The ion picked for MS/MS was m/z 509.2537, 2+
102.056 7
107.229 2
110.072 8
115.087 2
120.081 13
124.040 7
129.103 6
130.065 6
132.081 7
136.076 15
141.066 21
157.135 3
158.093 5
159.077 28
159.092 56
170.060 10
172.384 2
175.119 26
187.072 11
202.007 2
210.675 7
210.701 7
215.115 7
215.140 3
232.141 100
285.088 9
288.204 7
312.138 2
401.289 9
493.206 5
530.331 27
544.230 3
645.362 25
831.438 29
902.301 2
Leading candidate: GEWDELLR
Conf.: very high, 99%
Formula: C45H68N12O15; Error: +0.1 ppm; Backbone bonds with an ion: 6 of 7; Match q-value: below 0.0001; Organism: Bacillus subtilis; Residues the ladder does not order: G1-E2
Matched peaks: 102.056 immonium E, 158.093 y1-NH3, 159.077 a2, 159.092 immonium W, 175.119 y1, 187.072 b2, 288.204 y2, 401.289 y3, 530.331 y4, 645.362 y5, 831.438 y6

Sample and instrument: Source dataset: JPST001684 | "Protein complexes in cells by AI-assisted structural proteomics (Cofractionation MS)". Sample organism: Bacillus subtilis subsp. subtilis str. 168. Conditions of this sample: strain: 168. The peptides result from digestion with trypsin. The instrument in this experiment was Q Exactive.